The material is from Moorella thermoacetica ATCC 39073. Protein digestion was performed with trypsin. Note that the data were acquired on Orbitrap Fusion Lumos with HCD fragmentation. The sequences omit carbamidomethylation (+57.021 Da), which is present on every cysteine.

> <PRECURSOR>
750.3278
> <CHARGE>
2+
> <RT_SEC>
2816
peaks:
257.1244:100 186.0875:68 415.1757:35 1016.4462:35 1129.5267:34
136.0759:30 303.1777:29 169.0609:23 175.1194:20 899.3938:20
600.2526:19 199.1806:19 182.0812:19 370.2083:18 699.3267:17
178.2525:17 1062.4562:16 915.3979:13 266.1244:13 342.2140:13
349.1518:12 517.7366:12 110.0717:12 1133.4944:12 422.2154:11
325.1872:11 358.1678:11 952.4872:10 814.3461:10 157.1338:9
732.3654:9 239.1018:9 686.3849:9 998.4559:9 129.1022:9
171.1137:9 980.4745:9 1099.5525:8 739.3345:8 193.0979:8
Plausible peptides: {"IIGDHTDM[+15.9949]YAQGY": "85%"}
Calculated mass: 1498.6398 Da
Precursor mass error: +0.8 ppm
Intensity explained: 21%
Backbone bonds with an ion: 5 of 12
Measured neutral mass: 1498.641 Da
Specificity: one end was not made by the enzyme
Order taken from the database: I1-M8
Annotation: 182.08 y1 +Y, 239.10 y2 +G, 899.39 b8, 1062.46 b9 +Y, 1133.49 b10 +A, 349.15 y3-H2O, 998.46 b9-CH4SO, 199.18 a2, 110.07 imm H, 136.08 imm Y